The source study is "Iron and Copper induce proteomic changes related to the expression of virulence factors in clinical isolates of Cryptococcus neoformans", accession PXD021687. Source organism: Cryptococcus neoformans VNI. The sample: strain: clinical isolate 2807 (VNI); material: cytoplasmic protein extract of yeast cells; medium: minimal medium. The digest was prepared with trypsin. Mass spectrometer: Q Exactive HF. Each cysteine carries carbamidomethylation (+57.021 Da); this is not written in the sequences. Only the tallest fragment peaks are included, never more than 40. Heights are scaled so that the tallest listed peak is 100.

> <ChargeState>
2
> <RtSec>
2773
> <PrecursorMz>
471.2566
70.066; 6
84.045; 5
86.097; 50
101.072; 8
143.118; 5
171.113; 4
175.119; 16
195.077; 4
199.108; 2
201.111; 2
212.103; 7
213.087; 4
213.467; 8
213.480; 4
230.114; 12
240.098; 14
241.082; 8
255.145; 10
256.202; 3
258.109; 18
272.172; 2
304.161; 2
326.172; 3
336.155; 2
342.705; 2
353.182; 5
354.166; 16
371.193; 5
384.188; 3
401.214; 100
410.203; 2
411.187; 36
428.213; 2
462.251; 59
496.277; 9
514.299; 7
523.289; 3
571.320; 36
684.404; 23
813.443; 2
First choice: QELGIPER
Estimated confidence: confident
Modifications: none; Molecular formula: C40H68N12O14; Theoretical neutral mass: 940.4978 Da; Intensity explained: 88%; Bond coverage: 7 of 7; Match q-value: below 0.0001; Protein: Chlorophyll synthesis pathway protein BchC (CNAG_00115, J9VFX5); Species: Cryptococcus neoformans; Order not shown by the fragments: none
Peak assignments: 401.214 is y3+, 462.251 is prec-H2O++, 86.097 is immonium L/I, 411.187 is b4-NH3+, 571.320 is y5+, 684.404 is y6+, 258.109 is b2+, 354.166 is b3-NH3+, 175.119 is y1+, 240.098 is b2-H2O+, 230.114 is a2+, 101.072 is a1+, 241.082 is b2-NH3+, 514.299 is y4+, 70.066 is immonium P, 353.182 is b3-H2O+, 143.118 is int LG-CO, 371.193 is b3+, 84.045 is immonium E-H2O, 171.113 is int LG, 384.188 is y3-NH3+, 523.289 is b5-H2O+, 813.443 is y7+, 410.203 is b4-H2O+, 428.213 is b4+, 304.161 is y2+, 342.705 is y6++